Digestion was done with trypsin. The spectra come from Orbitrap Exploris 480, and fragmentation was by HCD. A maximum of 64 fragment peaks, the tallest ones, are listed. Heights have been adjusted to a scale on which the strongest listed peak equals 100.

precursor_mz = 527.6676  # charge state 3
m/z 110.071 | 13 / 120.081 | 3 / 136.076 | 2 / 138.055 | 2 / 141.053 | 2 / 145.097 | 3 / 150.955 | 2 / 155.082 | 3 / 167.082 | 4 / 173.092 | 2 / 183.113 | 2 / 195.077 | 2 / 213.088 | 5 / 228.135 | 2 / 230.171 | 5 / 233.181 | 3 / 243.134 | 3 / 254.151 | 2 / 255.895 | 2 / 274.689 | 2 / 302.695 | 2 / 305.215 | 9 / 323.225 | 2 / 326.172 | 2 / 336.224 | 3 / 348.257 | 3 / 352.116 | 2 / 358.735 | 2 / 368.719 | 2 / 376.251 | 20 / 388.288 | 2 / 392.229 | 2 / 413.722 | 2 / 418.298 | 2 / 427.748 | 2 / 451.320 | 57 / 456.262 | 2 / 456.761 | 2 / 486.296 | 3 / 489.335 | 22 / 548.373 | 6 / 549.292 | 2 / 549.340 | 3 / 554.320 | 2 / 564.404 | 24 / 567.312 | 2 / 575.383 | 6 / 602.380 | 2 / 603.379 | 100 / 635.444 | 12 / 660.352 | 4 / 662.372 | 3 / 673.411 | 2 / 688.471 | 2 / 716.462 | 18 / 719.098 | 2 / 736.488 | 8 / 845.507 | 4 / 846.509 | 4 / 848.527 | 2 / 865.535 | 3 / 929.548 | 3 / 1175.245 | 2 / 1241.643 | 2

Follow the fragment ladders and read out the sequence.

Precursor record: m/z 527.6676 | charge 3+ | neutral mass 1579.981 Da.

y series read C-terminus first; origin at water plus a proton (19.018):
y1 451.320: +432.302 = K(+304.21)
y2 564.404: +113.084 = L/I
y3 635.444: +71.040 = A
y4 736.488: +101.044 = T
y5 865.535: +129.047 = E
How far from the last y ion to MH+? 715.45 = a gap of unknown composition

Series: b; read from: N-terminus; start: a proton (1.007):
b1 376.251: +375.244 = A with the terminal +304.21
b2 489.335: +113.084 = L/I
b3 603.379: +114.044 = N
b4 716.462: +113.083 = L/I
b5 845.507: +129.045 = E

Sequence matched: (+304.21)-ALNIETAIK(+304.21) (theoretical mass 1579.979 Da). The mass differences alone cannot distinguish L from I.

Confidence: 99%
Interpreted peaks: y1+ (451.320) | y2+ (564.404) | y3+ (635.444) | y4+ (736.488) | y5+ (865.535) | b1+ (376.251) | b2+ (489.335) | b3+ (603.379) | b4+ (716.462) | b5+ (845.507) | a1+ (348.257) | a3+ (575.383) | a4+ (688.471) | int(TA-CO) (145.097) | int(TA-H2O) (155.082) | int(TA) (173.092) | int(LN) (228.135) | int(IE) (243.134) | whole tag (305.215)